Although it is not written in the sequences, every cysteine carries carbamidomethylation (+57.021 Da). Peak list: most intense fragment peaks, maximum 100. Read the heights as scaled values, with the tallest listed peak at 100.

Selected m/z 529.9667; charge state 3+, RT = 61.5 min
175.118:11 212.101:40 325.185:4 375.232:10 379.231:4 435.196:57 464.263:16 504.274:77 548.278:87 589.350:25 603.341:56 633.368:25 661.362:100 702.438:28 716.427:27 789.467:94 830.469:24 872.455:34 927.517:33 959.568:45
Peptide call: RYDLIPNLVETVR (very strong)
Modifications: none
Chemical formula: C71H118N20O21
Calculated monoisotopic mass: 1586.8780 Da
Precursor error: +0.1 ppm
Explained intensity: 75%
Cleavages seen: 9 of 12
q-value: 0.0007
Neutral mass: 1586.878 Da
Peak labels: b5 (661.362), b4 (548.278), y4 (504.274), b3 (435.196), y5 (603.341), internal-PN (212.101), b7 (872.455), y8 (927.517), y6 (716.427), a5 (633.368), y7 (830.469), y8 2+ (464.263), y1 (175.118), y3 (375.232), internal-IPN (325.185)

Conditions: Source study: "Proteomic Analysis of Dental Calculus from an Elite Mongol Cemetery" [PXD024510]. Shotgun palaeoproteomics of ancient human dental calculus from Mongol-era elite individuals in permafrost burials was used to detect dietary proteins, especially milk proteins from yak, horse, cattle and sheep/goat. Calculus from 11 adult individuals was analysed, one run per individual, with no experimental groups. Sample conditions: organism: Homo sapiens; material: dental calculus (archaeological); extract: SP3 protein extraction, trypsin digest. Proteins were digested with trypsin.